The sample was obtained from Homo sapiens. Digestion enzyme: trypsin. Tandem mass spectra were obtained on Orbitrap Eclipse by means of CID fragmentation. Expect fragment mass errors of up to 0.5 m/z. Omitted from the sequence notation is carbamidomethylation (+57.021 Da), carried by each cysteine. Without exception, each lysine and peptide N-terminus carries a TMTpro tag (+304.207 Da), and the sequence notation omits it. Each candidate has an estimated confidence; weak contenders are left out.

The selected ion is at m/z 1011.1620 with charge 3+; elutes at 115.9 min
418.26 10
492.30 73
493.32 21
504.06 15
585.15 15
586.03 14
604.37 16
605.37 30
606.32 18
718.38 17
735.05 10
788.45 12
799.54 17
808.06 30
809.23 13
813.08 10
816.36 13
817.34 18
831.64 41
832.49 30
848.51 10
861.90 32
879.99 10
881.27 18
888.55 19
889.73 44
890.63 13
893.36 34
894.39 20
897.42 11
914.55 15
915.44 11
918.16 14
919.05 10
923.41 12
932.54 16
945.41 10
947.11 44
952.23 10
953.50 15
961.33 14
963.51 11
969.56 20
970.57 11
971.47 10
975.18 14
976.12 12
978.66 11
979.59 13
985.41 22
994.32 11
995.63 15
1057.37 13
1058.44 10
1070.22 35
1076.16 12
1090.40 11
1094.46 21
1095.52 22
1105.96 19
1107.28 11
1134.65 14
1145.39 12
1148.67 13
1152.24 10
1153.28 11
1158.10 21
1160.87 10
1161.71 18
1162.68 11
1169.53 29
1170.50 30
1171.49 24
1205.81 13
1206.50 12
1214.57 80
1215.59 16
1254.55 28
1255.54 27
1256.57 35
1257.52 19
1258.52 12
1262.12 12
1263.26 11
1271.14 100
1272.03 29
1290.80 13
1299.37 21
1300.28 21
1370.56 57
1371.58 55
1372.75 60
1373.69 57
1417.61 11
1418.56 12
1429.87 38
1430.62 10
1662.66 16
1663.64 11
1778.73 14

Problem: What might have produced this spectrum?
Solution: LSVCELYSNPFYCSCELLGFLR, probability 0.99

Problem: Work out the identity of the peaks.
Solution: 418.26 (b1), 492.30 (y4), 493.32 (y4 iso1), 604.37 (b3), 605.37 (y5), 718.38 (y6), 808.06 (b11^2), 831.64 (y13^2), 888.55 (y14^2), 889.73 (b12^2), 893.36 (b5), 894.39 (b5 iso1), 969.56 (b13^2), 1070.22 (y17^2), 1094.46 (y9), 1134.65 (y18^2), 1169.53 (b7), 1214.57 (y19^2), 1254.55 (y10), 1255.54 (y10 iso1), 1256.57 (b8), 1257.52 (b8 iso1), 1370.56 (b9), 1371.58 (b9 iso1), 1372.75 (b20^2), 1417.61 (y11), 1418.56 (y11 iso1)

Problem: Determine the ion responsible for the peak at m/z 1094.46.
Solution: The ion y9 accounts for m/z 1094.46: the last 9 residues (SCELLGFLR), charge 1+.

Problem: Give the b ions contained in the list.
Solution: b1, b3, b5, b7, b8, b9, b11, b12, b13 and b20.

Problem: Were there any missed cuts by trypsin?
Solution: None were missed.

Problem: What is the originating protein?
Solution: Protein ELFN1 (ELFN1, P0C7U0), residues 182 to 203.